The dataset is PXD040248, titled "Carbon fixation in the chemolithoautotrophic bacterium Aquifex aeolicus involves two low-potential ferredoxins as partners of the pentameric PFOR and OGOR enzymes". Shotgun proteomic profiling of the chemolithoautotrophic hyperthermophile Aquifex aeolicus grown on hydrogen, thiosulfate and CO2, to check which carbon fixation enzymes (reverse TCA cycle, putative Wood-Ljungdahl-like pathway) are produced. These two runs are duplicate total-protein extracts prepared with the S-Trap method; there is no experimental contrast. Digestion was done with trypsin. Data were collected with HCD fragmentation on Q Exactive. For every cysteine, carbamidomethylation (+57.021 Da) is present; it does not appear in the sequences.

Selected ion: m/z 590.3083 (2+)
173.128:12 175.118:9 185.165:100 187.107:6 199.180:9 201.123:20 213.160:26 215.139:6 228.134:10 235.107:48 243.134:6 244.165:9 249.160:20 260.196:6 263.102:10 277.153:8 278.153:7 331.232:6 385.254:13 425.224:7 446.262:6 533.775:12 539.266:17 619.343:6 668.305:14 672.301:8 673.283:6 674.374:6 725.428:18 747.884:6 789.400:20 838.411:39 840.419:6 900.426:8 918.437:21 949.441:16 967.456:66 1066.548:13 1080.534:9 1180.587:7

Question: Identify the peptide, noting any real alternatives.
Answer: VIEGIENFMK (near certain, 99%)

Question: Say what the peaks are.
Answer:
| m/z | ion |
|---|---|
| 278.153 | y2 |
| 425.224 | y3 |
| 539.266 | y4 |
| 668.305 | y5 |
| 838.411 | y7 |
| 967.456 | y8 |
| 1080.534 | y9 |
| 213.160 | b2 |
| 949.441 | y8-H2O |
| 185.165 | a2 |
| 215.139 | internal IE-CO |
| 243.134 | internal IE |

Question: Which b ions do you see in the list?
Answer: b2.

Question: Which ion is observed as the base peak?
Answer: mz=185.165; ion=a2; description=the first 2 residues (VI), charge 1+, minus CO

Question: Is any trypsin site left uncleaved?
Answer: No missed cleavages.